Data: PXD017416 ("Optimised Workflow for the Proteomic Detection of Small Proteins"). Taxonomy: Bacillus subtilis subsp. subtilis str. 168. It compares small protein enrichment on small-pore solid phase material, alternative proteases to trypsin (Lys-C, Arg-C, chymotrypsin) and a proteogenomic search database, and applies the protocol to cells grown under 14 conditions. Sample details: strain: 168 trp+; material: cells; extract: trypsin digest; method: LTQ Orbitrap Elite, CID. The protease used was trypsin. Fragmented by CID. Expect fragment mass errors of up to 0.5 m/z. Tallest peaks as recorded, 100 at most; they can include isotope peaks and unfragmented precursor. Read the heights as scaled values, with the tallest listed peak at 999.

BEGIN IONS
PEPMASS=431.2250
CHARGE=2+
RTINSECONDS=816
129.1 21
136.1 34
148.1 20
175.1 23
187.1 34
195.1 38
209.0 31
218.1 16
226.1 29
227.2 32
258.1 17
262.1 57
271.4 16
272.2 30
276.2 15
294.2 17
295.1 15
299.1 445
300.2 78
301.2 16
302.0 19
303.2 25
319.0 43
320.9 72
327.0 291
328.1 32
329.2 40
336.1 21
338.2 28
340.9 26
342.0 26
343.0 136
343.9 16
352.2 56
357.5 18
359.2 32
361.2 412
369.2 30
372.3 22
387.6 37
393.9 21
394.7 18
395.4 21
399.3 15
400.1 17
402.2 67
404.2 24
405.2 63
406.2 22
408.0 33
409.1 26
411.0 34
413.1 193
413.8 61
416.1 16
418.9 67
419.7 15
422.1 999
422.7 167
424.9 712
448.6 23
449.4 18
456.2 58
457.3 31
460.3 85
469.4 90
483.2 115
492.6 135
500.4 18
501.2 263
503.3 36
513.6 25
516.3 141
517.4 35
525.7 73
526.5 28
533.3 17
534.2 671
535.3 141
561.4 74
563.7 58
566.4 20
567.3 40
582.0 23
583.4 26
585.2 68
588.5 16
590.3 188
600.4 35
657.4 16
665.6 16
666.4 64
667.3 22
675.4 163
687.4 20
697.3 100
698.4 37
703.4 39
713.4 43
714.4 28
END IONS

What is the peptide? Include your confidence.
GENTVVSR
How sure: 99%
Runners-up: none close

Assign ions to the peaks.
175.1 (y_1); 262.1 (y_2); 361.2 (y_3); 460.3 (y_4); 561.4 (y_5); 675.4 (y_6); 187.1 (b_2); 402.2 (b_4); 501.2 (b_5); 600.4 (b_6); 483.2 (b_5-H2O); 422.1 (parent-H2O²⁺)

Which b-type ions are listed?
b2, b4, b5 and b6.

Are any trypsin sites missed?
Missed sites: 0.

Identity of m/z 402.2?
The ion observed at m/z 402.2 is b_4. It represents the first 4 residues (GENT), charge 1+.